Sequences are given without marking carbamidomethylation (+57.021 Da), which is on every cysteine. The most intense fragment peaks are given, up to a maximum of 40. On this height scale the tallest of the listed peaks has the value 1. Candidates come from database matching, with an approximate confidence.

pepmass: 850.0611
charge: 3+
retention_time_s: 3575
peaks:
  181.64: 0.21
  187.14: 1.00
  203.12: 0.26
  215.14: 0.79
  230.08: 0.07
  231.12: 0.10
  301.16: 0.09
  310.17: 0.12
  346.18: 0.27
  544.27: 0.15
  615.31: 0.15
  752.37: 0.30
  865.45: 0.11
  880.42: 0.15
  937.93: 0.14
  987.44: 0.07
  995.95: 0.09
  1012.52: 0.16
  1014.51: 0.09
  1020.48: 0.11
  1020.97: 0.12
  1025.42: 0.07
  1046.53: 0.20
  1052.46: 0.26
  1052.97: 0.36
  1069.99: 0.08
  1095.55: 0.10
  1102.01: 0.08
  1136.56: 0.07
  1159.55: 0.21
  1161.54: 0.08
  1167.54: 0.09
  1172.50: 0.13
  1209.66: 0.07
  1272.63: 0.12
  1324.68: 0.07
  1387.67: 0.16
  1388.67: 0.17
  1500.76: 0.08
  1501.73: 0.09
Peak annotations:
a2: 187.14
MV-CO internal: 203.12
b2: 215.14
ND internal: 230.08
MV internal: 231.12
y2: 310.17
b3: 346.18
y4: 544.27
y5: 615.31
y6: 752.37
y7: 865.45
y15²⁺: 880.42
y16²⁺: 937.93
y8: 1012.52
y18²⁺: 1052.46
y18²⁺ 13C: 1052.97
y9-CH4SO: 1095.55
y19²⁺: 1102.01
y9: 1159.55
y10: 1272.63
y11: 1387.67
y11 13C: 1388.67
y12: 1500.76
Suggested sequence: TLMVNDDGSDLDIM(ox)FIHASFYK
How sure: confident
Mods: oxidation on M14
Precursor error: -1.8 ppm
Intensity explained: 75%
Cleavages seen: 15 of 21
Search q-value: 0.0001
Protein match: Alpha-1,2-mannosyltransferase MNN5 (MNN5, P46982)
Position in protein: 471-492
Order not shown by the fragments: T1-L2, N5-D6, G8-D10, S19-F20, Y21-K22

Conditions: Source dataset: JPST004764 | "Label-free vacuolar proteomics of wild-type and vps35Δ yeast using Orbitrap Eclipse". The sample was sourced from Saccharomyces cerevisiae. Recorded for this sample: strain: BY4741; material: isolated vacuoles; genotype: vps35 deletion; time: stationary phase. The proteins were cleaved with trypsin. Mass spectrometer Orbitrap Eclipse, fragmentation HCD.